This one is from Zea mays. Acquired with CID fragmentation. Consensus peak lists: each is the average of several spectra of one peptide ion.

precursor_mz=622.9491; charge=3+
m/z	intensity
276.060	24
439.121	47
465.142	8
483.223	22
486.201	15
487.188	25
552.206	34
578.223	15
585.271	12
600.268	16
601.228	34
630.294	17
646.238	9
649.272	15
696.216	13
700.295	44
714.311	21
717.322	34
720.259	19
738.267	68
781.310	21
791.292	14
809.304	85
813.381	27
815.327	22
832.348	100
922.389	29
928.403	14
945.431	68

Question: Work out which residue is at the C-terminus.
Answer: That is asparagine (N).

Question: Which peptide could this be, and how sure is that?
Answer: C(cam)DYLADAIIDSFHNVN (99%)

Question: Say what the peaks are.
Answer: 276.060: b2; 439.121: b3; 483.223: y4; 486.201: int. SFHN; 487.188: int. DSFH; 552.206: b4; 630.294: y5; 700.295: y6-NH3; 717.322: y6; 720.259: b6-H2O; 738.267: b6; 781.310: a7; 791.292: b7-H2O; 809.304: b7; 815.327: y7-NH3; 832.348: y7; 922.389: b8; 928.403: y8-NH3; 945.431: y8